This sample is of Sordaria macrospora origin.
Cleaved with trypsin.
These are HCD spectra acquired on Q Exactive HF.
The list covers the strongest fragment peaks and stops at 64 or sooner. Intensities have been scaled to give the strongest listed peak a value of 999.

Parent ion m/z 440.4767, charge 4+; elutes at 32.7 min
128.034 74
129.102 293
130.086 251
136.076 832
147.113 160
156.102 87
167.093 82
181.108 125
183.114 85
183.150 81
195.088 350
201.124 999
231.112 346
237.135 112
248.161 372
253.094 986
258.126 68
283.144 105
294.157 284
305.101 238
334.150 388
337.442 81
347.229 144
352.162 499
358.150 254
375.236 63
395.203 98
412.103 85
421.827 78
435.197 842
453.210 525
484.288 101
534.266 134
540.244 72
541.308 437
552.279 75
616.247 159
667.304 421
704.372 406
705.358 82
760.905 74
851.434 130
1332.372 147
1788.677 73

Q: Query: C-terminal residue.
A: Residue: lysine (K).

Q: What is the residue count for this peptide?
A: 15 residues.

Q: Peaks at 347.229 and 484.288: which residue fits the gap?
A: Delta = 137.059; match: histidine (H) (residue mass 137.059).

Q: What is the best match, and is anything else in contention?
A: HDVTVDIQFYGHVTK (99%)

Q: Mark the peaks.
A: y1 at 147.113 | y2 at 248.161 | y3 at 347.229 | y4 at 484.288 | y5 at 541.308 | y5+++ at 181.108 | y6 at 704.372 | y7 at 851.434 | b2 at 253.094 | b3 at 352.162 | b4 at 453.210 | b5 at 552.279 | b6 at 667.304 | y1-H2O at 129.102 | y1-NH3 at 130.086 | b4-H2O at 435.197 | b5-H2O at 534.266 | GH-CO internal at 167.093 | VT-H2O internal at 183.114 | GH internal at 195.088 | VT internal at 201.124 | HV internal at 237.135 | GHV internal at 294.157 | YGH internal at 358.150 | GHVT internal at 395.203 | Imm-Y at 136.076

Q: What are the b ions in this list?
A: b2, b3, b4, b5 and b6.

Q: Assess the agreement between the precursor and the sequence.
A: With a calculated m/z of 440.4757, the error comes to +2.3 ppm.

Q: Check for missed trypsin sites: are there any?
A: The peptide contains none.